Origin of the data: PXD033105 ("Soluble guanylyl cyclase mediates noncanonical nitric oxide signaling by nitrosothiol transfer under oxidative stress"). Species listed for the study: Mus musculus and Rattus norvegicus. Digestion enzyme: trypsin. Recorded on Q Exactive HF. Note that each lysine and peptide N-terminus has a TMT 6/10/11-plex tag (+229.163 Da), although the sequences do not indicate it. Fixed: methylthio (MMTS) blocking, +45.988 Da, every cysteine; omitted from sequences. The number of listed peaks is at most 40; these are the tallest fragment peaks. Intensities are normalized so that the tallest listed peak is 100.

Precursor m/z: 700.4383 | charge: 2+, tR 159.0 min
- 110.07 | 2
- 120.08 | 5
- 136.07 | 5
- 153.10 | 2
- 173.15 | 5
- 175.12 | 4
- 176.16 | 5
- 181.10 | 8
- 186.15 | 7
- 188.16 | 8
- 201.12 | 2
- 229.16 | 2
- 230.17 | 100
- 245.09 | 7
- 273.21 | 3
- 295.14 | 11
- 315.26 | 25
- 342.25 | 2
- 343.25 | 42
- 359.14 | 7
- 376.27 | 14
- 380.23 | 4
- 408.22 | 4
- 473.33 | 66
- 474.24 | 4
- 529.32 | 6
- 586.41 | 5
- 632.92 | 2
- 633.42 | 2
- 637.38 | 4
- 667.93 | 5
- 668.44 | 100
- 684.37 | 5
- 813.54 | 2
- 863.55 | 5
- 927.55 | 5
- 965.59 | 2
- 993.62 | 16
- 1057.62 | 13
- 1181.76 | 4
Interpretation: LPM[+15.9949]NLLPK 0.99
PTMs: oxidation on M3
Chemical formula: C59[13C]8H116N12[15N]2O15S
Theoretical neutral mass: 1398.8674 Da
Precursor error: -3.8 ppm
Share of listed intensity explained: 79%
Bonds covered: 5 of 7
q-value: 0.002
Observed mass: 1398.862 Da
Fragment matches:
ion	m/z
cleaved tag	230.17
a1	315.26
b1	343.25
int PM[+15.9949]N	359.14
y1	376.27
y2	473.33
y7^2	529.32
y3	586.41
b4-CH4SO	637.38
precursor-CH4SO^2	668.44
y5	813.54
b6-CH4SO	863.55
b6	927.55
y7-CH4SO	993.62
y7	1057.62